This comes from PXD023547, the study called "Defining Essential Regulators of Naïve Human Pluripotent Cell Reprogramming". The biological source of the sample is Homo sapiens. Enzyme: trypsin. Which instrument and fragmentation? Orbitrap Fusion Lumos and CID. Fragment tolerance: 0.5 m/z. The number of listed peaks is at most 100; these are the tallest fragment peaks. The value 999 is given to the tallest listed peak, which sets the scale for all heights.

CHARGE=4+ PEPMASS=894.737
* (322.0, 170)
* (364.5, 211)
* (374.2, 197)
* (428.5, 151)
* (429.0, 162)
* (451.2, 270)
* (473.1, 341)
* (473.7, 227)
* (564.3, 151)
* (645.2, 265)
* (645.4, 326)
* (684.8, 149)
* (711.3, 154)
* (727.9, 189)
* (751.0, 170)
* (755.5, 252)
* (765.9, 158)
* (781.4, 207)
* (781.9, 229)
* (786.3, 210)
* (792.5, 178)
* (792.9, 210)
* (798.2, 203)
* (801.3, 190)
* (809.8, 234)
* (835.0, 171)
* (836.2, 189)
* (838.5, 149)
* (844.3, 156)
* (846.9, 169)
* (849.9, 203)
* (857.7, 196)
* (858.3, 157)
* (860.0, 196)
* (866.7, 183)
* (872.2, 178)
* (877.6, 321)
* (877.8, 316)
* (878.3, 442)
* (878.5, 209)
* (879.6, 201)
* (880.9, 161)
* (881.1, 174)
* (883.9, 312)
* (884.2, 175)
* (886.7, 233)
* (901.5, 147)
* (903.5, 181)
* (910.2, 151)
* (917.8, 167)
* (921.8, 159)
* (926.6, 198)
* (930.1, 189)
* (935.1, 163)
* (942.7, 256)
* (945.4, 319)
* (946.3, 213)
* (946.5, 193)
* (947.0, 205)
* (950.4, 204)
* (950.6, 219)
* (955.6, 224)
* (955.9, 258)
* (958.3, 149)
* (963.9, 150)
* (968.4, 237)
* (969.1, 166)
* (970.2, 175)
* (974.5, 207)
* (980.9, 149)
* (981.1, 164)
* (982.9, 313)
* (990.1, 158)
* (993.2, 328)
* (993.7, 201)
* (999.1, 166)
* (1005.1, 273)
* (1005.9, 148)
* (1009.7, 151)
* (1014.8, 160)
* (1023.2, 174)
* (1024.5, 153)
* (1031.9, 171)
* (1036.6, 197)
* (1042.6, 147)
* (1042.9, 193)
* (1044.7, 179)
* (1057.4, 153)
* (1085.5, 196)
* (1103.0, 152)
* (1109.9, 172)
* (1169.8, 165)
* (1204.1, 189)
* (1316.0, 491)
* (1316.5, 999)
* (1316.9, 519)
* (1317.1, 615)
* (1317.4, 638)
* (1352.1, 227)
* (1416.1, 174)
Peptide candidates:
* [TMTpro]-LGGLTQAPGNPVLAVQINQDK[GG]NFAFLEFR (0.40)
Interpreted peaks:
y22²⁺ 1316.5
b7²⁺ 473.1
b4 645.4
b7 945.4
y22³⁺ 877.8
y3 451.2
y14²⁺ 942.7
b7 M+1 946.3
y2 322.0
b15²⁺ 846.9
y5 711.3
b18²⁺ or b8-H2O 1024.5
y4 564.3
b8 1042.6